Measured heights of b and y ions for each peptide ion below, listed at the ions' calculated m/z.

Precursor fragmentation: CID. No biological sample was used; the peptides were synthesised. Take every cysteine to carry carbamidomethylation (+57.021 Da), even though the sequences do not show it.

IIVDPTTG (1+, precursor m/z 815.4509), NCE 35
375.187[100] y4
740.419[95] b7
490.214[61] y5
589.283[30] y6
639.371[24] b6
441.271[13] b4
538.324[8] b5
278.135[4] y3
326.244[2] b3
702.367[2] y7

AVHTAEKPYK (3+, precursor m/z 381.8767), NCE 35
487.259[100] y8^2
407.229[23] y3
418.729[17] y7^2
536.793[15] y9^2
499.259[13] b9^2
171.113[12] b2
368.205[12] y6^2
369.201[12] b7^2
609.299[11] b6
308.172[8] b3
147.113[6] y1
204.118[6] y3^2
409.219[6] b4
268.166[5] y4^2
310.176[4] y2
332.687[4] y5^2
417.727[4] b8^2
480.257[4] b5
240.632[3] b5^2
305.153[3] b6^2
535.324[3] y4
735.404[3] y6
664.366[2] y5
836.451[1] y7

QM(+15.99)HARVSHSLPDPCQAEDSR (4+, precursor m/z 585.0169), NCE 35
688.330[100] b12^2
482.233[67] b8^2
577.258[63] y5
611.282[40] b16^3
705.316[39] y6
506.221[38] y4
544.917[34] b14^3
816.872[23] b14^2
491.574[18] b13^3
539.217[14] y9^2
262.151[13] y2
692.639[12] b18^3
654.297[11] b17^3
377.178[10] y3
459.223[10] b12^3
353.162[9] y6^2
736.857[9] b13^2
880.901[9] b15^2
962.400[5] y8
533.567[4] y14^3
276.101[3] b2
289.132[3] y5^2
566.590[3] y15^3
721.650[3] b19^3
963.458[3] b8
413.703[2] b7^2
504.556[2] y13^3
525.749[2] b9^2
630.817[2] b11^2
865.347[2] y7
433.177[1] y7^2
484.197[1] b4
642.302[1] y17^3
644.285[1] y11^2
916.420[1] b16^2

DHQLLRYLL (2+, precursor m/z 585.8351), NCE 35
520.288[100] b8^2
463.746[51] b7^2
918.577[25] y7
253.093[23] b2
528.322[22] y8^2
790.519[20] y6
677.434[16] y5
564.350[14] y4
381.152[12] b3
494.236[11] b4
763.421[8] b6
926.484[8] b7
382.214[7] b6^2
607.320[7] b5
245.186[2] y2
408.249[2] y3
1039.568[2] b8

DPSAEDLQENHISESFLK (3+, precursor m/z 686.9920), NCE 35
844.910[100] y14^2
923.945[80] y16^2
880.429[68] y15^2
780.389[46] y13^2
675.302[18] b12^2
722.875[12] y12^2
537.783[10] y9^2
710.372[10] y6
666.333[8] y11^2
500.199[7] b5
602.304[7] y10^2
300.119[6] b3
615.226[5] b6
371.156[4] b4
494.297[4] y4
728.310[4] b7
823.456[4] y7
213.087[3] b2
480.761[3] y8^2
618.760[3] b11^2
623.340[3] y5
972.471[3] y17^2
783.339[2] b14^2
826.855[2] b15^2
856.368[2] b8
956.932[2] b17^2
960.515[2] y8
985.411[1] b9
1074.558[1] y9

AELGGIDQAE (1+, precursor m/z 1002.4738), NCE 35
855.421[100] b9
802.394[52] y8
784.384[45] b8
689.310[23] y7
656.325[20] b7
541.298[15] b6
632.289[6] y6
428.214[5] b5
462.183[5] y4
575.267[3] y5
931.437[2] y9
314.171[1] b3

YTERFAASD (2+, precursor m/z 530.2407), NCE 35
839.405[100] b7
463.722[70] b8^2
768.367[53] b6
221.077[37] y2
795.363[33] y7
926.437[15] b8
292.114[14] y3
697.330[12] b5
265.118[10] b2
550.262[10] b4
666.321[10] y6
420.206[9] b7^2
510.219[8] y5
896.411[6] y8
363.151[3] y4
384.687[2] b6^2
448.709[2] y8^2

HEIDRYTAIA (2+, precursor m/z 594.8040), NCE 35
550.280[100] b9^2
493.738[65] b8^2
922.499[24] y8
986.469[14] b8
267.109[12] b2
1051.542[9] y9
458.220[8] b7^2
809.415[6] y7
495.220[4] b4
694.388[3] y6
203.139[2] y2
380.193[2] b3
407.696[1] b6^2
814.384[1] b6
915.432[1] b7

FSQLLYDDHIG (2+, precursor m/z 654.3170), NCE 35
719.299[100] y6
589.334[59] b5
832.384[58] y7
556.236[29] y5
945.468[29] y8
537.267[21] y9^2
476.250[20] b4
752.398[17] b6
616.801[14] b10^2
363.166[12] b3
560.259[11] b9^2
441.209[10] y4
867.425[8] b7
1119.510[7] b9
580.783[6] y10^2
1073.526[5] y9
326.182[4] y3
235.108[2] b2
416.695[2] y7^2
473.237[2] y8^2
982.452[2] b8
1160.558[2] y10
278.622[1] y5^2